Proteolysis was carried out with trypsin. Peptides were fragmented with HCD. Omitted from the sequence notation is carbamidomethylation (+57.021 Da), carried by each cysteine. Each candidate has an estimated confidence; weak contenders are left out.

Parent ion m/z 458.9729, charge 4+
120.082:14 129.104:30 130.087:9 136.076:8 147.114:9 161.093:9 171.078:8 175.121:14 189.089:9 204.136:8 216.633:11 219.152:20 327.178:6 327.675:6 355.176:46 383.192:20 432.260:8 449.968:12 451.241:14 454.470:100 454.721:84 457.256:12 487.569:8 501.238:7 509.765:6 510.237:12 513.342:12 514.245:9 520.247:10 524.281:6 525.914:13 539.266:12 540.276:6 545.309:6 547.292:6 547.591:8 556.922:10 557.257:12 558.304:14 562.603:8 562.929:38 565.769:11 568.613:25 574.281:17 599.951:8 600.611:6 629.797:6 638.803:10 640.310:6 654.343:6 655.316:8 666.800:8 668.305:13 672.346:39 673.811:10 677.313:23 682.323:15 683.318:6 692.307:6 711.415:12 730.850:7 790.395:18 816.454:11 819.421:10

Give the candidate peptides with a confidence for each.
ESRPSEEREWDREK
P(correct): 99%

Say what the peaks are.
prec-H2O++++ = 454.47, prec-NH3++++ = 454.72, b3-H2O = 355.18, b13+++ = 562.93, y1-H2O = 129.10, y13+++ = 568.61, y8+++ = 383.19, y8++ = 574.28, y10++ = 682.32, b6-H2O = 668.31, b5-H2O = 539.27, y3++ = 216.63, y8-NH3++ = 565.77, y10-NH3++ = 673.81, y9++ = 638.80, y1 = 147.11, y1-NH3 = 130.09, a2 = 189.09, y11+++ = 487.57, y3 = 432.26, y7-NH3++ = 501.24, y11++ = 730.85, b11-H2O++ = 692.31, y4 = 547.29, y9-H2O++ = 629.80, y7++ = 509.77

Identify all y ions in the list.
y1, y3, y4, y7, y8, y9, y10, y11 and y13.

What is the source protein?
Eukaryotic translation initiation factor 3 subunit A (EIF3A, Q14152), residues 1194 to 1207.

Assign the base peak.
The ion observed at m/z 454.470 is prec-H2O++++. It represents the whole peptide after loss of water.

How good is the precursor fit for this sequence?
Against the calculated m/z of 458.9685, the error is +9.6 ppm.